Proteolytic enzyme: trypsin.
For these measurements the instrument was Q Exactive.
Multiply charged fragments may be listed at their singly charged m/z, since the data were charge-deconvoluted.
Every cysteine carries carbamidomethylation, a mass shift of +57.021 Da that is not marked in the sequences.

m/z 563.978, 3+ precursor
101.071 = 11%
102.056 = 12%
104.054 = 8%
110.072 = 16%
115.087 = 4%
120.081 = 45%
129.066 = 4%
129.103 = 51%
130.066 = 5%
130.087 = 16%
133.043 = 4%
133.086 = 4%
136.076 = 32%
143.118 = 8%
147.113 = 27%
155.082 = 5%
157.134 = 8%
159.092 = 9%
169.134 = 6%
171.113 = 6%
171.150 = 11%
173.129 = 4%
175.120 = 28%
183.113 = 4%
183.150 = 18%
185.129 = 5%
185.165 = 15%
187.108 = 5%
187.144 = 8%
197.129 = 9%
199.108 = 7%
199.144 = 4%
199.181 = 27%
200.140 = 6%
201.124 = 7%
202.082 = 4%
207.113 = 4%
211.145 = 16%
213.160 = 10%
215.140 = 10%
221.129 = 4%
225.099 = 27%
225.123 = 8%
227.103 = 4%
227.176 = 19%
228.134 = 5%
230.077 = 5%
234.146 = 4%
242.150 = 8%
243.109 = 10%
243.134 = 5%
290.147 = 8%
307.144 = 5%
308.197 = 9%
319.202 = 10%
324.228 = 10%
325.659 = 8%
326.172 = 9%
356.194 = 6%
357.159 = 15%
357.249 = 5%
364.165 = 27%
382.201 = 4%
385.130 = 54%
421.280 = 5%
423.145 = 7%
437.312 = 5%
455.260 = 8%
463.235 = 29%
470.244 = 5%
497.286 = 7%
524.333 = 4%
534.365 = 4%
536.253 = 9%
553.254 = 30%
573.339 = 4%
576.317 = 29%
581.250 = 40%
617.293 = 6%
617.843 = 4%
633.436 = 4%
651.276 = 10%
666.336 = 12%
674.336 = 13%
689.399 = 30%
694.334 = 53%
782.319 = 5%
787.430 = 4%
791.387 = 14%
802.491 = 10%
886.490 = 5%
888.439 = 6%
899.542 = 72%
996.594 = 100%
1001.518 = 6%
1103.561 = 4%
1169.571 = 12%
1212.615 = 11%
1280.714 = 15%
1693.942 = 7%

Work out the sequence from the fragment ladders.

Precursor: m/z 563.978; charge: 3+; neutral mass: 1688.912 Da.

The y series is read from the C-terminus and starts from water plus a proton (19.018):
y1 147.113: +128.095 = K
y2 307.144: +160.031 = C(+57.02)
y3 364.165: +57.021 = G
y4 463.235: +99.070 = V
y5 576.317: +113.082 = L/I
y6 689.399: +113.082 = L/I
y7 802.491: +113.092 = L/I
y8 899.542: +97.051 = P
y9 996.594: +97.052 = P
What is left from the last y ion to MH+: 693.33 = a gap, not read here

The b-ion series, read from the N-terminus, with a start of 1.007 (one proton):
b2 225.099: +224.092 = maybe H + S; order not shown
b3 385.130: +160.031 = C(+57.02)
b5 581.250: +196.120 = maybe P + V; order not shown
b6 694.334: +113.084 = L/I
b7 791.387: +97.053 = P
b8 888.439: +97.052 = P
b9 1001.518: +113.079 = L/I

These steps get as far as {224.092}C{196.120}LPPLLLVGCK, leaving the gaps open. I and L are not distinguished.

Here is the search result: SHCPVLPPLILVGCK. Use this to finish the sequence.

224.092 Da is SH, whose residues add up to 224.091.
196.120 Da is PV, whose residues add up to 196.121.
Peptide mass: 1688.911 Da (calculated).

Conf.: 99%
Annotated peaks: 110.07 = immonium H | 129.10 = y1-H2O | 130.09 = y1-NH3 | 133.04 = immonium C(cam) | 147.11 = y1 | 169.13 = PV-CO internal | 183.15 = LP-CO internal | 185.17 = VL-CO internal | 197.13 = PV internal | 199.18 = LI-CO internal | 211.15 = LP internal | 213.16 = VL internal | 225.10 = b2 | 227.18 = LI internal | 307.14 = y2 | 308.20 = LPP internal | 324.23 = PLI internal | 357.16 = CPV internal | 364.17 = y3 | 385.13 = b3 | 421.28 = LPPL internal | 437.31 = PLIL internal | 463.24 = y4 | 470.24 = CPVL internal | 534.37 = PPLIL internal | 553.25 = a5 | 576.32 = y5 | 581.25 = b5 | 633.44 = PPLILV internal | 666.34 = a6 | 689.40 = y6 | 694.33 = b6 | 791.39 = b7 | 802.49 = y7 | 888.44 = b8 | 899.54 = y8 | 996.59 = y9 | 1001.52 = b9